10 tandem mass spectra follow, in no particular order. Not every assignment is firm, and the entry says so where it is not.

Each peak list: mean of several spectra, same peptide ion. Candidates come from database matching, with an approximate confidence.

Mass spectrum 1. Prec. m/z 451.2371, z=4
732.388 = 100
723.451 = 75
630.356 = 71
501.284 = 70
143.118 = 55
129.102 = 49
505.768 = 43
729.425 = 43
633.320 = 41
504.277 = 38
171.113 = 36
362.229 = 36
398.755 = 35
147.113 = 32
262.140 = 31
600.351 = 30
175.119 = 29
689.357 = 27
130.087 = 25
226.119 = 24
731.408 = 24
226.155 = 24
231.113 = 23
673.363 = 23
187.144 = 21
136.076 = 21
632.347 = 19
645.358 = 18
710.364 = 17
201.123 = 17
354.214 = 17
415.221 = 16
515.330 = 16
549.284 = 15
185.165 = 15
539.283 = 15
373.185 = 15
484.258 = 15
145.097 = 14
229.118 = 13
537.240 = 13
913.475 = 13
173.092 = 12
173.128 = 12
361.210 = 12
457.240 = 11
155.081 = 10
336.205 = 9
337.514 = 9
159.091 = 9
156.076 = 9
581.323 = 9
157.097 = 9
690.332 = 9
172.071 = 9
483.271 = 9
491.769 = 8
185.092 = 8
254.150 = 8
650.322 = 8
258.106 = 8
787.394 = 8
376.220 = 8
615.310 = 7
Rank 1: KPQFVSPGQM(cam)GNIVDK
Probability: 99%
Mods: carbamidomethylation on M10 | Chemical formula: C79H128N22O24S | Backbone bonds with an ion: 8 of 15
Peak assignments: 501.284 b4, 129.102 y1-H2O, 147.113 y1, 262.140 y2, 600.351 b5, 130.087 y1-NH3, 226.155 b2, 645.358 y6, 354.214 b3, 373.185 int. PQF, 484.258 b4-NH3, 361.210 y3, 336.205 b3-H2O, 483.271 b4-H2O

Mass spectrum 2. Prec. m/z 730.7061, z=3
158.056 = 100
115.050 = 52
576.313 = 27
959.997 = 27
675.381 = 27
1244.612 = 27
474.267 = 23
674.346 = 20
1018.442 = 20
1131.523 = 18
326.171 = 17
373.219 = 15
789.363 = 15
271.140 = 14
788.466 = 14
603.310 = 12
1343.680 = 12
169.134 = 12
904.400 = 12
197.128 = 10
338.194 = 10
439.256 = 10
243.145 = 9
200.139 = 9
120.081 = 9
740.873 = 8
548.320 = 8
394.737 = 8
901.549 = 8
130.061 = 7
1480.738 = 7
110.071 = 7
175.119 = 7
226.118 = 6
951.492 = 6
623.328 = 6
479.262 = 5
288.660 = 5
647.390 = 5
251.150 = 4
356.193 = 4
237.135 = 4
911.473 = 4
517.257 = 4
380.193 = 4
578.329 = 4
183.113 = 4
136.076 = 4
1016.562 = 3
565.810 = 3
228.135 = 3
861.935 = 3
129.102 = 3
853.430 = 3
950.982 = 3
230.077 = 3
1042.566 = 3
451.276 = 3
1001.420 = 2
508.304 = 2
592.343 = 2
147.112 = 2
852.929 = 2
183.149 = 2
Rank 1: NIPVE(co2)LHVLLNDDAETPTR
Probability: 99%
Mods: carboxylation on E5 | Chemical formula: C94H152N26O34 | Backbone bonds with an ion: 12 of 18
Peak assignments: 1244.612 y11, 474.267 y4, 674.346 y6, 1018.442 y9, 1131.523 y10, 373.219 y3, 603.310 y5, 1343.680 y12, 904.400 y8, 200.139 a2, 740.873 y13²⁺, 1480.738 y13, 110.071 immonium H, 175.119 y1, 356.193 y3-NH3, 578.329 b10-NH3²⁺, 228.135 b2, 1001.420 y9-NH3

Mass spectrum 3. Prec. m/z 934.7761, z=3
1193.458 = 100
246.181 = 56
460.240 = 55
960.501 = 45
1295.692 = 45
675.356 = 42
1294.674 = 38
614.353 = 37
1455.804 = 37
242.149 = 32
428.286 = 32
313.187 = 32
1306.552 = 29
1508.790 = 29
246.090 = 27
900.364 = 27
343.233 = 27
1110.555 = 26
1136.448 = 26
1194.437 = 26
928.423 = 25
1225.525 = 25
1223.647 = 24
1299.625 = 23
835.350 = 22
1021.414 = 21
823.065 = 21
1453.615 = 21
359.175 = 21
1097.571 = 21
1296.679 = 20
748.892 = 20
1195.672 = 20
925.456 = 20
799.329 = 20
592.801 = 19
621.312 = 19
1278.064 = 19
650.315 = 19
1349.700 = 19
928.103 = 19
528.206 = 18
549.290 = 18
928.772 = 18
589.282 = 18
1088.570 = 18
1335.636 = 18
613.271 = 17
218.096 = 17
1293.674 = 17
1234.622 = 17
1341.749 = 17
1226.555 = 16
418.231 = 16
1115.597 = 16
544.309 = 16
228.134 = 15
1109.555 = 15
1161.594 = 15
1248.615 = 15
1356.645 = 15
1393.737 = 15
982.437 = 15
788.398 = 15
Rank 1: (cam)-GLKDTSKQTVYAFLGDGEMDEPESK
Probability: 60%
Alternative assignments: GLK(cam)DTSKQTVYAFLGDGEMDEPESK (confidence 10%); GLKDTSK(cam)QTVYAFLGDGEMDEPESK (confidence 10%); GLKD(cam)TSKQTVYAFLGDGEMDEPESK (confidence 5%)
The doubt is over which residue is modified.
Peak assignments for the leading candidate: 1193.458 y11, 460.240 y4, 675.356 b12²⁺, 1306.552 y12, 1136.448 y10, 835.350 y7, 1021.414 y9, 1453.615 y13, 748.892 b13²⁺, 1349.700 b12, 928.772 precursor-H2O³⁺, 589.282 y5, 1335.636 y24-H2O²⁺, 1115.597 b10, 228.134 b2

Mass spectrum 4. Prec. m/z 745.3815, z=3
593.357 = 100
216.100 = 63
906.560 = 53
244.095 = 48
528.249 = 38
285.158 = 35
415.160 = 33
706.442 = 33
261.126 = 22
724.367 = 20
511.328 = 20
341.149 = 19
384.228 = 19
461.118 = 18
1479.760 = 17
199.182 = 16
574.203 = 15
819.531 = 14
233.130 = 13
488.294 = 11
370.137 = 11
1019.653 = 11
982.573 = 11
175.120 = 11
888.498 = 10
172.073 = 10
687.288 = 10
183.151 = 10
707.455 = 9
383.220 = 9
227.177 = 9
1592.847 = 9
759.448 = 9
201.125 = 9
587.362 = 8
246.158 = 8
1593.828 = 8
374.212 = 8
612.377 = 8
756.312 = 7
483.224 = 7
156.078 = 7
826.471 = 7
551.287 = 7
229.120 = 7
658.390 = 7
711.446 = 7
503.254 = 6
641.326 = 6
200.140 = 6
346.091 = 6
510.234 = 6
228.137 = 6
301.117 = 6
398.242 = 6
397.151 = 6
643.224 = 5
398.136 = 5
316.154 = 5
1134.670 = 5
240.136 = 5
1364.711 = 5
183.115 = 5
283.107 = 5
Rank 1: (cm)-DAGNIIIDDDDISLLPLHAR
Probability: 99%
Mods: carboxymethylation on the N-terminus | Chemical formula: C96H156N26O35 | Backbone bonds with an ion: 12 of 19
Peak assignments: 593.357 y5, 906.560 y8, 285.158 int. GNI, 706.442 y6, 461.118 int. DDDD, 1479.760 y13, 819.531 y7, 1019.653 y9, 175.120 y1, 707.455 y6 M+1, 383.220 y3, 1592.847 y14, 246.158 y2, 1593.828 y14 M+1, 346.091 int. DDD, 398.242 int. GNII, 398.136 b4-H2O, 316.154 int. DIS, 1134.670 y10, 1364.711 y12

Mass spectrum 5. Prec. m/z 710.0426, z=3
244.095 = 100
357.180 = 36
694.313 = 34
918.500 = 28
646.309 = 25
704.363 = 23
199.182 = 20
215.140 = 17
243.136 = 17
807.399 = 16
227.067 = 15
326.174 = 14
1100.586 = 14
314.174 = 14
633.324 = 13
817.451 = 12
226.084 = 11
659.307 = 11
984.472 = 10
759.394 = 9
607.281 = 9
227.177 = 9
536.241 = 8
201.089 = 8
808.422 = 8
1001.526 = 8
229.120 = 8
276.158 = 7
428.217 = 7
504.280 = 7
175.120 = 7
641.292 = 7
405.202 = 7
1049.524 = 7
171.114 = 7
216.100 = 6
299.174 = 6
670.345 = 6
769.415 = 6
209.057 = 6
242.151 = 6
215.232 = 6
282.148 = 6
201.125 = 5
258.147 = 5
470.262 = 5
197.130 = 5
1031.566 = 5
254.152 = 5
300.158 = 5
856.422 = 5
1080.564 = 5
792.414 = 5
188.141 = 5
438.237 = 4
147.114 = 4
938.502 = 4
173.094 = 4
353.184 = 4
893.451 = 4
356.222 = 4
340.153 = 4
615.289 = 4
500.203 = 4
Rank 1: (cam)-LQESGSPIDLITLAESLER
Probability: 98%
Mods: carbamidomethylation on the N-terminus | Chemical formula: C91H154N24O34 | Backbone bonds with an ion: 11 of 18
Peak assignments: 918.500 y8, 704.363 y6, 326.174 int. PID, 314.174 int. LAE, 633.324 y5, 817.451 y7, 659.307 b6, 984.472 b9, 428.217 b3, 504.280 y4, 175.120 y1, 641.292 b6-H2O, 171.114 b1, 299.174 b2, 282.148 b2-NH3

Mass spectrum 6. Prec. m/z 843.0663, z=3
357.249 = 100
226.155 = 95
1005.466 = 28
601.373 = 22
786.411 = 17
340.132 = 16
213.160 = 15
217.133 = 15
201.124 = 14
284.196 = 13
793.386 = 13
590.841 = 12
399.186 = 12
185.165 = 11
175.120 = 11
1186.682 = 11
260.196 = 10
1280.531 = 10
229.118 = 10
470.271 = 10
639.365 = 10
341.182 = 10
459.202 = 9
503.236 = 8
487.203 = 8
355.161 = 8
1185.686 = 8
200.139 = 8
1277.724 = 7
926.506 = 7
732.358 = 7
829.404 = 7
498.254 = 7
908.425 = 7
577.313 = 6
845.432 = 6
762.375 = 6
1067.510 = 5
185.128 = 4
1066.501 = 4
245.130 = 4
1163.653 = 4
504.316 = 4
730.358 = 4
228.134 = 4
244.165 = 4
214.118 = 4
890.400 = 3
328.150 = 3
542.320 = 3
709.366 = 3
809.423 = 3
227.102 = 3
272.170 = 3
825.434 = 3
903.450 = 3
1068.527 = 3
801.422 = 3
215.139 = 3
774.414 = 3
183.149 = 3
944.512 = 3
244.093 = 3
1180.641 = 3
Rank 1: VIAYPTEAVFGVGCDPDSETAVMR
Probability: 90%
Mods: none | Chemical formula: C110H171N27O37S2 | Backbone bonds with an ion: 11 of 23
Peak assignments: 1005.466 y9, 213.160 b2, 284.196 b3, 793.386 y7, 399.186 int. PTEA, 185.165 a2, 175.120 y1, 1280.531 y12, 503.236 y9²⁺, 926.506 b9-H2O, 498.254 int. PTEAV, 908.425 y8, 577.313 y5, 845.432 b8, 214.118 int. GVG, 890.400 y8-H2O, 328.150 int. PTE, 774.414 b7, 944.512 b9

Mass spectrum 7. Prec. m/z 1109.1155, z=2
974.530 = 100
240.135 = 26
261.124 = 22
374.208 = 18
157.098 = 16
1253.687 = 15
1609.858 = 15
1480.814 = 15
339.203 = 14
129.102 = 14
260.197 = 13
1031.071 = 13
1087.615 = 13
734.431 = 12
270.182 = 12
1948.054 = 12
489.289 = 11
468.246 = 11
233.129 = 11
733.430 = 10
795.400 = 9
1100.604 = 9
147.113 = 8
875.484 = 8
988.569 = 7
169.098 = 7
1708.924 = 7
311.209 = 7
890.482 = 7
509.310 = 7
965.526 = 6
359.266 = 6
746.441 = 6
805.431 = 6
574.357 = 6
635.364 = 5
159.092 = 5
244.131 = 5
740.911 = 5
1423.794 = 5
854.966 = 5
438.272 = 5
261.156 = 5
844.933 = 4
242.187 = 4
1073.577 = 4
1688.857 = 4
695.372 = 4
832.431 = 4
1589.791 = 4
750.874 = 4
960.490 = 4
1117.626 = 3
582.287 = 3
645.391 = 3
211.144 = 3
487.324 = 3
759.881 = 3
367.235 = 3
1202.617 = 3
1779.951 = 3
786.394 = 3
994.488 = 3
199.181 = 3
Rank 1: (carb)-LIPAAVEGGLHQIETASGAVLK
Probability: 99%
Mods: carbamylation on the N-terminus | Chemical formula: C98H165N27O31 | Backbone bonds with an ion: 18 of 21
Peak assignments: 974.530 y20²⁺, 240.135 int. PAA, 157.098 b1, 1253.687 y12, 1609.858 y16, 1480.814 y15, 339.203 int. PAAV, 129.102 a1, 260.197 y2, 1031.071 y21²⁺, 270.182 b2, 1948.054 y20, 468.246 int. PAAVE, 1100.604 precursor-NH3²⁺, 147.113 y1, 875.484 y9, 988.569 y10, 169.098 int. PA, 1708.924 y17, 890.482 y18²⁺, 509.310 b5, 965.526 y20-H2O²⁺, 359.266 y3, 746.441 y8, 805.431 y16²⁺, 574.357 y6, 740.911 y15²⁺, 1423.794 y14, 854.966 y17²⁺, 438.272 b4, 242.187 a2, 645.391 y7, 211.144 int. IP, 487.324 y5, 367.235 b3, 1779.951 y18

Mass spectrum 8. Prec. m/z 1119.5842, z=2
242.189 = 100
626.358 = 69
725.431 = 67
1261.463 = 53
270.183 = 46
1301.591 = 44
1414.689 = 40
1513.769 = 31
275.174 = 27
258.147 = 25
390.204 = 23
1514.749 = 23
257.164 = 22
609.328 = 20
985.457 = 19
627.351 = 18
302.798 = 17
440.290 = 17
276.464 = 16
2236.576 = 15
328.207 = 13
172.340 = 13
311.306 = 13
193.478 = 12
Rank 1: (cam)-IVGIDAVVLSTQHSEEIDQK
Probability: 90%
Mods: carbamidomethylation on the N-terminus | Chemical formula: C96H160N26O35 | Backbone bonds with an ion: 9 of 19
Peak assignments: 242.189 a2, 626.358 b6, 725.431 b7, 270.183 b2, 1301.591 y11, 1414.689 y12, 1513.769 y13, 275.174 y2, 258.147 y2-NH3, 390.204 y3, 1514.749 y13 M+1, 257.164 y2-H2O, 985.457 y8, 627.351 b6 M+1, 440.290 b4

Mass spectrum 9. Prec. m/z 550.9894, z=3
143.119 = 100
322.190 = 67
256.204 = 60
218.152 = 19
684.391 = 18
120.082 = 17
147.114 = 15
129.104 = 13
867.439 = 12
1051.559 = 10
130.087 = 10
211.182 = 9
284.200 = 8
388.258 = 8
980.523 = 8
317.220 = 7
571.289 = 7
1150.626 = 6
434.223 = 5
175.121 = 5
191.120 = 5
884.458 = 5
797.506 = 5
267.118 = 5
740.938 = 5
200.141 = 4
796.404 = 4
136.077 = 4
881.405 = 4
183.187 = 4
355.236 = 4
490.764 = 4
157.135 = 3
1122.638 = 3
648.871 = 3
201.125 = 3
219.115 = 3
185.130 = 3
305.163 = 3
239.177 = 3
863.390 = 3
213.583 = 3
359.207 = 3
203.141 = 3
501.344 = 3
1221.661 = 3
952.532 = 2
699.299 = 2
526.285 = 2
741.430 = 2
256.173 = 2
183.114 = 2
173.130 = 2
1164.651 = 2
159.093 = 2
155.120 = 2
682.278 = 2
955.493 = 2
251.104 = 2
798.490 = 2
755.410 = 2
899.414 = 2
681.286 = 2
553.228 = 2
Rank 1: (cam)-LLAIDRDPQAIAVAK
Probability: 99%
Mods: carbamidomethylation on the N-terminus | Chemical formula: C73H127N21O22 | Backbone bonds with an ion: 8 of 14
Peak assignments: 143.119 a1, 256.204 a2, 218.152 y2, 684.391 y13²⁺, 147.114 y1, 129.104 y1-H2O, 130.087 y1-NH3, 284.200 b2, 388.258 y4, 317.220 y3, 1150.626 b10, 740.938 y14²⁺, 200.141 y2-H2O, 355.236 b3, 157.135 int. LA-CO, 1122.638 a10, 648.871 y12²⁺, 201.125 y2-NH3, 185.130 int. LA, 501.344 y5, 741.430 y14²⁺ M+1

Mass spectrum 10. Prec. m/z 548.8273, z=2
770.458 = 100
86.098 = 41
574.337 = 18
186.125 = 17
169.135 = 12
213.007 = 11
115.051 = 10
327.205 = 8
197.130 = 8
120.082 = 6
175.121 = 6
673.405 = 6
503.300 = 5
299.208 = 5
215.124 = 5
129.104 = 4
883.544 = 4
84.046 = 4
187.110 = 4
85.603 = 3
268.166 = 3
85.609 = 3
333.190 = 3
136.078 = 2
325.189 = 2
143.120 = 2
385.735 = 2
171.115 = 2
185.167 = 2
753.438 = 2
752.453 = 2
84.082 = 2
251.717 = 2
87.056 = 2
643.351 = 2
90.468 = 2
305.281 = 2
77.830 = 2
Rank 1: (carb)-AVIPVAGLGTR
Probability: 99%
Mods: carbamylation on the N-terminus | Chemical formula: C48H85N15O14 | Backbone bonds with an ion: 8 of 10
Peak assignments: 770.458 y8, 86.098 immonium L/I, 574.337 y6, 186.125 a2, 169.135 int. PV-CO, 115.051 b1, 327.205 b3, 197.130 int. PV, 175.121 y1, 673.405 y7, 503.300 y5, 299.208 a3, 883.544 y9, 268.166 int. PVA, 333.190 y3, 325.189 int. PVAG, 143.120 int. VA-CO, 385.735 y8²⁺, 171.115 int. VA, 753.438 y8-NH3, 752.453 y8-H2O, 87.056 a1

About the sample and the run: The sample analysed here came from Escherichia coli. Fragmentation: HCD.